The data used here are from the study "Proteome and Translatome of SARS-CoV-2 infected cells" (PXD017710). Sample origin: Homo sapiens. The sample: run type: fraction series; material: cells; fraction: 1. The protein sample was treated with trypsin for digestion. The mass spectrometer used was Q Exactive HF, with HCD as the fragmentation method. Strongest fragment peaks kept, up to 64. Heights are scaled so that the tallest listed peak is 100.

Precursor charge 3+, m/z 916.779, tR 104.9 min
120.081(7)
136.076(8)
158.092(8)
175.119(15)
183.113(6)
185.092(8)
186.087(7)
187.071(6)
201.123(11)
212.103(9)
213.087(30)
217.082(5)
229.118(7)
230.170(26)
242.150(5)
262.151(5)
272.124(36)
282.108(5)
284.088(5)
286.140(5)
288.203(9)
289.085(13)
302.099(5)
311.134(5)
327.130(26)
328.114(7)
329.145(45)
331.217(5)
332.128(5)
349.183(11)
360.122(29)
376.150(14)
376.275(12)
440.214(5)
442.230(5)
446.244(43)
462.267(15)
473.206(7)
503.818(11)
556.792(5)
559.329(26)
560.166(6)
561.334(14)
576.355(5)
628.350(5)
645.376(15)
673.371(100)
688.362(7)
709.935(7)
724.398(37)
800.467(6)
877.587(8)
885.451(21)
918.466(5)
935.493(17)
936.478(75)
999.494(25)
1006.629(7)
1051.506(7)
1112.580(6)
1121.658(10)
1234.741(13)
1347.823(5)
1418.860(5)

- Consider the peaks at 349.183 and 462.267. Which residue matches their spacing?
  They sit 113.084 apart, and that matches leucine or isoleucine (L/I) (residue mass 113.084).

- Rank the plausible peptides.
  #1 (+229.16)-TDLNPDNLQGGDDLDPN(+0.98)YVLSSR | secure

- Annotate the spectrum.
  b4 673.371
y8 936.478
b2 446.244
y6 724.398
int. PD 213.087
int. NPD 327.130
whole tag 230.170
b3 559.329
b7 999.494
b6 885.451
a4 645.376
y4 462.267
y1 175.119
y5 561.334
int. PN(+0.98)Y 376.150
y3 349.183
int. LS 201.123
int. NP 212.103
Y immonium 136.076
int. PD-CO 185.092
y1-NH3 158.092
int. DPN(+0.98) 328.114
int. DL 229.118
int. QG 186.087
y9 1051.506
b8 1112.580
int. LS-H2O 183.113
int. DLNP 440.214
y2 262.151
b1 331.217
y8-H2O 918.466
int. LQ 242.150

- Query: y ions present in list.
  y1, y2, y3, y4, y5, y6, y8 and y9.

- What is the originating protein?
  Creatine kinase B-type (CKB, P12277), residues 108 to 130.

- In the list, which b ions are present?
  b1, b2, b3, b4, b6, b7 and b8.